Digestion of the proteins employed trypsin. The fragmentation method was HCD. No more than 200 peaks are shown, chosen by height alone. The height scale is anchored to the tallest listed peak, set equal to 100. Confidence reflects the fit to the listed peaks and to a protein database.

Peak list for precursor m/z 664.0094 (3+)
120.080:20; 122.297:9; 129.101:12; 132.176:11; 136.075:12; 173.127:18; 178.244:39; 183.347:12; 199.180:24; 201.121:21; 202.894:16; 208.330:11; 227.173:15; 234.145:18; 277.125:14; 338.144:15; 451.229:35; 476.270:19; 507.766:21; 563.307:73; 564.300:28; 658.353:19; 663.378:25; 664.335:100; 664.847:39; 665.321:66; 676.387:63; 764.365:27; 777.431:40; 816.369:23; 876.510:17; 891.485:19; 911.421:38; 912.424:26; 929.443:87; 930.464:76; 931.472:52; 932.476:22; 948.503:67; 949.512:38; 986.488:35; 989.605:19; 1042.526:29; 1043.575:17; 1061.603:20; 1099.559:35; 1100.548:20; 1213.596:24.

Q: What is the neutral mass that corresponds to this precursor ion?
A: 1989.006 Da, where the mass equals 3 times (m/z − 1.00728).

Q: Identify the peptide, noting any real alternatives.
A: ISLDHESFLGNTLSEISK, probability 0.99

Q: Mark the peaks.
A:
- 234.145: y2 +SK
- 476.270: y4 +EI
- 563.307: y5 +S
- 676.387: y6 +L
- 777.431: y7 +T
- 891.485: y8 +N
- 948.503: y9 +G
- 1061.603: y10 +L
- 201.121: b2 +IS
- 929.443: b8
- 1042.526: b9 +L
- 1099.559: b10 +G
- 1213.596: b11 +N
- 1043.575: y10-H2O
- 930.464: y17-NH3²⁺
- 764.365: b7-H2O
- 911.421: b8-H2O
- 173.127: a2
- 120.080: immonium F
- 912.424: b8-H2O 13C
- 949.512: y9 13C

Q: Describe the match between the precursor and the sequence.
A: By calculation the m/z is 664.0091, which means an error of +0.4 ppm.

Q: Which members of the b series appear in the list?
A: b2, b8, b9, b10 and b11.

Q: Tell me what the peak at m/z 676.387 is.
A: The ion y6 accounts for m/z 676.387: the last 6 residues (LSEISK), charge 1+.